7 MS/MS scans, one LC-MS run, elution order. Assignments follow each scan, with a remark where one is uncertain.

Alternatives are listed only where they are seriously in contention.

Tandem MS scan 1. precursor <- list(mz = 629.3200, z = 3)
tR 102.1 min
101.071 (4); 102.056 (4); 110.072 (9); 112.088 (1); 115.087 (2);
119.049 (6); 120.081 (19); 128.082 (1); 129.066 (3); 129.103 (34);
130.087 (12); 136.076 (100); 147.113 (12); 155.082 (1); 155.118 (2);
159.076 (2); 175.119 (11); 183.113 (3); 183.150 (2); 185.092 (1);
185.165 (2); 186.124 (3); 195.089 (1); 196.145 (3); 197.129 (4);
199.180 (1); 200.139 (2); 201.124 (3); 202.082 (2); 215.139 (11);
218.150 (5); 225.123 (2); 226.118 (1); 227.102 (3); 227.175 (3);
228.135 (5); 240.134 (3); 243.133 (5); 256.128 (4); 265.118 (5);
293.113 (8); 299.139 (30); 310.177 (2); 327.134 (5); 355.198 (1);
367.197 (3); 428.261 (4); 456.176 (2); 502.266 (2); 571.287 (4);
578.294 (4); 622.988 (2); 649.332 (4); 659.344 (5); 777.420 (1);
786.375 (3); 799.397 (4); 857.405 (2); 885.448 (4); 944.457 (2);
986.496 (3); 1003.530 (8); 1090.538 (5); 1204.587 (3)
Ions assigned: 147.113 is y1; 218.150 is y2; 578.294 is y5; 649.332 is y6; 777.420 is y7; 1003.530 is y9; 502.266 is y9++; 1204.587 is y11; 659.344 is y12++; 327.134 is b2; 456.176 is b3; 129.103 is y1-H2O; 130.087 is y1-NH3; 200.139 is y2-H2O; 201.124 is y2-NH3; 986.496 is y9-NH3; 299.139 is a2; 185.092 is internal SP; 199.180 is internal IL-CO; 202.082 is internal NS; 215.139 is internal EI-CO; 225.123 is internal EI-H2O; 227.102 is internal PE; 227.175 is internal IL; 228.135 is internal LN; 243.133 is internal EI; 265.118 is internal YE-CO; 293.113 is internal YE; 355.198 is internal PEK; 102.056 is immonium E; 136.076 is immonium Y
Possible sequences:
1. YYEILNSPEKAC[+57.0215]SLAK [firm, 99%]
Precursor error: +4.8 ppm

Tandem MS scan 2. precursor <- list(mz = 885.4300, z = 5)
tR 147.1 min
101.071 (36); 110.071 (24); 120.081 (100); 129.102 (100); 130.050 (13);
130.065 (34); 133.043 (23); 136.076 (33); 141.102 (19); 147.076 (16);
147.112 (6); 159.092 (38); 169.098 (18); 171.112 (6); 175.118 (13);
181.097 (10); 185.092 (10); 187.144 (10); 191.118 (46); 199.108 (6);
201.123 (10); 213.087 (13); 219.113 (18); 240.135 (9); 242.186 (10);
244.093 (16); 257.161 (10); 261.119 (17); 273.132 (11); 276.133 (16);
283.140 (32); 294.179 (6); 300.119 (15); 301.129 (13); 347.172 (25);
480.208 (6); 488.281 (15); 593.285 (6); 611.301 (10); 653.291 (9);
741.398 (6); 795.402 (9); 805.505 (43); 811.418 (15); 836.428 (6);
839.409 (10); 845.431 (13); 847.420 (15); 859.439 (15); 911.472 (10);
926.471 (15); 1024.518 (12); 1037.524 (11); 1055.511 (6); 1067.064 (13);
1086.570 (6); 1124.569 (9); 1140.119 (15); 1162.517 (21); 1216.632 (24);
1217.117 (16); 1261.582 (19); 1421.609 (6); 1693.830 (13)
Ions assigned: 147.076 is y1; 261.119 is y2; 488.281 is y4; 926.471 is y7; 1055.511 is y8; 1693.830 is y15; 847.420 is y15++; 911.472 is y16++; 1067.064 is y19++; 1216.632 is y22++; 811.418 is y22+++; 219.113 is b2; 347.172 is b3; 839.409 is b7; 1162.517 is b10; 1261.582 is b11; 1421.609 is b12; 130.050 is y1-NH3; 244.093 is y2-NH3; 1037.524 is y8-H2O; 480.208 is b8-NH3++; 191.118 is a2; 141.102 is internal PA-CO; 169.098 is internal PA; 171.112 is internal TP-CO; 181.097 is internal TP-H2O; 185.092 is internal SP; 199.108 is internal TP; 213.087 is internal PD; 240.135 is internal PAA; 242.186 is internal IK; 257.161 is internal QK; 273.132 is internal NW-CO; 276.133 is internal FQ; 283.140 is internal PAN; 300.119 is internal PDS; 301.129 is internal NW; 611.301 is internal PDSPTI; 101.071 is immonium Q; 110.071 is immonium H; 120.081 is immonium F; 133.043 is immonium C(cam); 136.076 is immonium Y; 159.092 is immonium W
Possible sequences:
1. AFQYVETHGEVC[+57.0215]PANWTPDSPTIKPSPAASKEYFQKVNQ at M+1 [good, 85%]

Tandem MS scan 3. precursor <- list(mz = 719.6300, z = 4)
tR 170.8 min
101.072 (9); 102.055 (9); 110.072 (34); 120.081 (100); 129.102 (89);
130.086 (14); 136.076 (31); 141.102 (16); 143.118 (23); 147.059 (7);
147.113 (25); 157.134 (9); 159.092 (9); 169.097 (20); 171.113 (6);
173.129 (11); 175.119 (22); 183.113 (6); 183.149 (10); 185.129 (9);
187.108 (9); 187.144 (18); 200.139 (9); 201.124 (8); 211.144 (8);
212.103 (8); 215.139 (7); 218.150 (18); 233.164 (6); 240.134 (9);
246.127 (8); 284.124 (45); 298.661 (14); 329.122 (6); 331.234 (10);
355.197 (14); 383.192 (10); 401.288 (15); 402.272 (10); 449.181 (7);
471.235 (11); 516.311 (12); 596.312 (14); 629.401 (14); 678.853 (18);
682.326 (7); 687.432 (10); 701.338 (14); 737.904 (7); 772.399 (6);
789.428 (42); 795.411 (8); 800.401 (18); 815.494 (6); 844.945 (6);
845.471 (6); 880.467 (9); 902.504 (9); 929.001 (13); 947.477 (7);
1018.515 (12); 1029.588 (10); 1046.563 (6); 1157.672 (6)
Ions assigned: 175.119 is y1; 401.288 is y3; 516.311 is y4; 629.401 is y5; 789.428 is y6; 902.504 is y7; 1046.563 is y9; 795.411 is y14++; 772.399 is y6-NH3; 211.144 is b2-NH3; 141.102 is b3-H2O++; 110.072 is immonium H; 120.081 is immonium F; 136.076 is immonium Y
Possible sequences:
1. KVAFTTKIYHPNINSN[+0.9840]GSIC[+57.0215]LDILR [tentative, 60%]
2. KVAFTTKIYHPNIN[+0.9840]SNGSIC[+57.0215]LDILR [speculative, 15%]
3. KVAFTTKIYHPN[+0.9840]INSNGSIC[+57.0215]LDILR [speculative, 15%]
Too few site-determining ions to place the modification firmly.

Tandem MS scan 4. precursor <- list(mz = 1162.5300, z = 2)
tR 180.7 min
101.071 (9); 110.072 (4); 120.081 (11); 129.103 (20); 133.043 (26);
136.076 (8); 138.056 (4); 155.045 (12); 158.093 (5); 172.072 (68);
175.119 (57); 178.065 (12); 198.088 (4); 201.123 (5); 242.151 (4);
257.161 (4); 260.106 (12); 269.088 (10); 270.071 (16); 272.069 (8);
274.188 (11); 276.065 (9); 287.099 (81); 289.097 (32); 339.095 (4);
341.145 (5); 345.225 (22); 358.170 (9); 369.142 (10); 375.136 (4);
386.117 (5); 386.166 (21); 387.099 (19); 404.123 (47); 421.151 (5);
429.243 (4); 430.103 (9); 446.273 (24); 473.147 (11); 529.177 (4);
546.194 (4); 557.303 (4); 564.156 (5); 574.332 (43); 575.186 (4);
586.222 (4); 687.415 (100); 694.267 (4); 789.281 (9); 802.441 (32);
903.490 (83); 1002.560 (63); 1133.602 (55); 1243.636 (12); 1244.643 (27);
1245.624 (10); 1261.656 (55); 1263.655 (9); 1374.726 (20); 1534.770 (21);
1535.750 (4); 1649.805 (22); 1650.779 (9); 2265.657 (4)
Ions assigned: 175.119 is y1; 274.188 is y2; 345.225 is y3; 446.273 is y4; 574.332 is y5; 687.415 is y6; 802.441 is y7; 903.490 is y8; 1002.560 is y9; 1133.602 is y10; 1261.656 is y11; 1374.726 is y12; 1534.770 is y13; 1649.805 is y14; 172.072 is b2; 287.099 is b3; 386.166 is b4; 546.194 is b5; 789.281 is b7; 158.093 is y1-NH3; 257.161 is y2-NH3; 429.243 is y4-NH3; 557.303 is y5-NH3; 1243.636 is y11-H2O; 1244.643 is y11-NH3; 155.045 is b2-NH3; 269.088 is b3-H2O; 270.071 is b3-NH3; 369.142 is b4-NH3; 529.177 is b5-NH3; 358.170 is a4; 201.123 is internal VT; 242.151 is internal IQ; 260.106 is internal VC[+57.0215]; 276.065 is internal DC[+57.0215]; 289.097 is internal C[+57.0215]Q; 375.136 is internal DVC[+57.0215]; 404.123 is internal C[+57.0215]QD; 564.156 is internal C[+57.0215]QDC[+57.0215]; 101.071 is immonium Q; 133.043 is immonium C(cam)
Possible sequences:
1. NGDVC[+57.0215]QDC[+57.0215]IQMVTDIQTAVR at M+1 [good, 90%]

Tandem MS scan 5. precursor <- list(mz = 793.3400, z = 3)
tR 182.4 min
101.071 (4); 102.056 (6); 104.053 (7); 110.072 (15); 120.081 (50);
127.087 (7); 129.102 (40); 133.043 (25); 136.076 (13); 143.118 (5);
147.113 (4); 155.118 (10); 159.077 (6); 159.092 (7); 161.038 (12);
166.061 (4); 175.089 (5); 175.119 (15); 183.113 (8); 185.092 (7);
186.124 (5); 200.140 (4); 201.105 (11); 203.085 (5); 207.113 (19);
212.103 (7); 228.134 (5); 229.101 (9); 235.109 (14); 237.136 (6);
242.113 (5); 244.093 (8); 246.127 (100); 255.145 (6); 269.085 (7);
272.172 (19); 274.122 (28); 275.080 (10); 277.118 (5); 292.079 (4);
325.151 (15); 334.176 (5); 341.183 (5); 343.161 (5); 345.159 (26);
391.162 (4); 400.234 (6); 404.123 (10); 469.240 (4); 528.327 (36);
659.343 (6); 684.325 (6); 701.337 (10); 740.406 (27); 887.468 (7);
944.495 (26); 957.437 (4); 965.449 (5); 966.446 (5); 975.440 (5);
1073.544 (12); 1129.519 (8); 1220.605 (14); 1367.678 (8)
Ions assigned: 175.119 is y1; 272.172 is y2; 400.234 is y3; 528.327 is y4; 740.406 is y6; 887.468 is y7; 944.495 is y8; 1073.544 is y9; 1220.605 is y10; 1367.678 is y11; 274.122 is b2; 345.159 is b3; 255.145 is y2-NH3; 133.043 is a1; 246.127 is a2; 175.089 is internal AM-CO; 203.085 is internal AM; 277.118 is internal EF; 292.079 is internal MC[+57.0215]; 341.183 is internal PDK; 469.240 is internal PDKQ; 101.071 is immonium Q; 102.056 is immonium E; 104.053 is immonium M; 120.081 is immonium F
Possible sequences:
1. C[+57.0215]IAMMC[+57.0215]N[+0.9840]EFFEGFPDKQPR [good, 95%]
Precursor error: -0.8 ppm

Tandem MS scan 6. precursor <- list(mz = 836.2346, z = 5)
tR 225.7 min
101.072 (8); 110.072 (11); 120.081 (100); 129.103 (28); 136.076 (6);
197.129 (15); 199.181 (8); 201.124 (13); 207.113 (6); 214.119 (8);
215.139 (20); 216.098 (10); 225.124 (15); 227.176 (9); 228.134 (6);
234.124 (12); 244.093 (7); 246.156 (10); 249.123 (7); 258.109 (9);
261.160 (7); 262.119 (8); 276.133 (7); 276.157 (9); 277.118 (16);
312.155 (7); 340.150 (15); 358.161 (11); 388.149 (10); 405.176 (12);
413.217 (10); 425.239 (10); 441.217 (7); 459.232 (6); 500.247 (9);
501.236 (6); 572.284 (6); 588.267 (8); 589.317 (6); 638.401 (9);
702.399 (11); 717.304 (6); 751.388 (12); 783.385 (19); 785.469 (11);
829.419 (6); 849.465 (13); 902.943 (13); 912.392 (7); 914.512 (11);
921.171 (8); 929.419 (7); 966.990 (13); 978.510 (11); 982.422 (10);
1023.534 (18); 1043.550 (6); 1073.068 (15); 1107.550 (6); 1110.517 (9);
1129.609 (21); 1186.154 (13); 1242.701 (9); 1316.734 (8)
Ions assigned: 276.157 is y2; 413.217 is y3; 207.113 is y3++; 500.247 is y4; 982.422 is y8; 1110.517 is y9; 459.232 is y11+++; 902.943 is y16++; 966.990 is y17++; 1023.534 is y18++; 1073.068 is y19++; 1129.609 is y20++; 1186.154 is y21++; 1242.701 is y22++; 358.161 is b3; 929.419 is b9; 225.124 is b2-H2O; 340.150 is b3-H2O; 912.392 is b9-NH3; 215.139 is a2; 199.181 is internal LI-CO; 214.119 is internal VN; 216.098 is internal NT; 227.176 is internal LI; 228.134 is internal IN; 234.124 is internal NF-CO; 244.093 is internal DGA; 249.123 is internal EF-CO; 258.109 is internal QE; 261.160 is internal FL; 262.119 is internal NF; 276.133 is internal FQ; 277.118 is internal EF; 388.149 is internal NTDG; 405.176 is internal FQE; 101.072 is immonium Q; 110.072 is immonium H; 120.081 is immonium F
Possible sequences:
1. ELDINTDGAVNFQEFLILVIKMGVAAHKKSHEESHKE [good, 90%]
Precursor error: +1.3 ppm

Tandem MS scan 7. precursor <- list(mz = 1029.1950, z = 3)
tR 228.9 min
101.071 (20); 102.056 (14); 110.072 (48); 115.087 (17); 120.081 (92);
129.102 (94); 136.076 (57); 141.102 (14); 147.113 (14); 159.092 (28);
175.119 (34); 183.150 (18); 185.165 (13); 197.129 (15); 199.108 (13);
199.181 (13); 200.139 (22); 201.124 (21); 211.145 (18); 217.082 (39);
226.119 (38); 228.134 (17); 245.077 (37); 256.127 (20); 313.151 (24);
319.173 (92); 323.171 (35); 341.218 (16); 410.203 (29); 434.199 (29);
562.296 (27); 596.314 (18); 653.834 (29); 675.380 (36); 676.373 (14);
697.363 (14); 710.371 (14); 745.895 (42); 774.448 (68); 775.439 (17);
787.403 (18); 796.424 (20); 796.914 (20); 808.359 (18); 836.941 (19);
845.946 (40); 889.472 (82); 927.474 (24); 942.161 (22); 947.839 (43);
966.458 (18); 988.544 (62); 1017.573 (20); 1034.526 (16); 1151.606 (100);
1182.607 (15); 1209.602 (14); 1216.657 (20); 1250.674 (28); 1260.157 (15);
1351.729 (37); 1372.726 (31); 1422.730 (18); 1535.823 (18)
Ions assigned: 175.119 is y1; 319.173 is y3; 434.199 is y4; 562.296 is y5; 675.380 is y6; 774.448 is y7; 889.472 is y8; 988.544 is y9; 1151.606 is y10; 1250.674 is y11; 1351.729 is y12; 676.373 is y12++; 1017.573 is y18++; 1216.657 is y21++; 1260.157 is y22++; 1372.726 is y24++; 947.839 is y25+++; 245.077 is b2; 217.082 is a2; 201.124 is internal TV; 226.119 is internal PQ; 313.151 is internal PQS; 323.171 is internal PPQ; 410.203 is internal PPQS; 101.071 is immonium Q; 102.056 is immonium E; 136.076 is immonium Y; 159.092 is immonium W
Possible sequences:
1. DEPPQSPWDRVKDLATVYVDVLKDSGR [firm, 99%]
Precursor error: +3.7 ppm

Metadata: organism=Homo sapiens. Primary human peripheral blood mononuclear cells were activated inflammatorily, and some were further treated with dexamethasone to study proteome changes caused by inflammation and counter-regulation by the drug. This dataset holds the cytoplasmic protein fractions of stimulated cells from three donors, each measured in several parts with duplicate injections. Conditions of this sample: material: peripheral blood mononuclear cells; treatment: inflammatory stimulation; extract: cytoplasmic protein fraction; method: Q Exactive, shotgun LC-MS/MS. Note that fragmentation was by HCD.